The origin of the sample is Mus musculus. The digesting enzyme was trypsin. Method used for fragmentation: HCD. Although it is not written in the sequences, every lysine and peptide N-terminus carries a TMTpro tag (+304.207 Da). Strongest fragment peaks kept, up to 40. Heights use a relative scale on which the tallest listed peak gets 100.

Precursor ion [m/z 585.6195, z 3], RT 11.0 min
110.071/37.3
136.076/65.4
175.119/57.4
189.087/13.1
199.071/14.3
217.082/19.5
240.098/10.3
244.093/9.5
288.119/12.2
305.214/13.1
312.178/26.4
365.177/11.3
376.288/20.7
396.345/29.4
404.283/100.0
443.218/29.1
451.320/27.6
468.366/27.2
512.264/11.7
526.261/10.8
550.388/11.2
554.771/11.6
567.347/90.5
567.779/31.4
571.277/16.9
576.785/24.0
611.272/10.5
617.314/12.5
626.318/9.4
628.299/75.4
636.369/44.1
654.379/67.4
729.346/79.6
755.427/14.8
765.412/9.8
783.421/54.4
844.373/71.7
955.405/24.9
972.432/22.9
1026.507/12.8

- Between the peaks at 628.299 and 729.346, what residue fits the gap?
  Between the peaks lies a gap of 101.047, matching threonine (T), for which the residue mass is 101.048.

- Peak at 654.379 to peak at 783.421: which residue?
  Taking the difference yields 129.042, in agreement with glutamate (E), residue mass 129.043.

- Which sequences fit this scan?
  VYSEQDTGQMHR
Conf.: confident

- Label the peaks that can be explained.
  [(404.283, "b1"), (567.347, "b2"), (729.346, "y6"), (628.299, "y5"), (844.373, "y7"), (654.379, "b3"), (136.076, "imm Y"), (175.119, "y1"), (783.421, "b4"), (636.369, "b3-H2O"), (110.071, "imm H"), (443.218, "y3"), (312.178, "y2"), (955.405, "y8-NH3"), (972.432, "y8"), (376.288, "a1"), (217.082, "internal SE"), (571.277, "y4"), (755.427, "a4"), (199.071, "internal SE-H2O"), (305.214, "cleaved tag"), (189.087, "internal SE-CO"), (1026.507, "b6"), (365.177, "y6++"), (611.272, "y5-NH3"), (765.412, "b4-H2O"), (244.093, "internal QD")]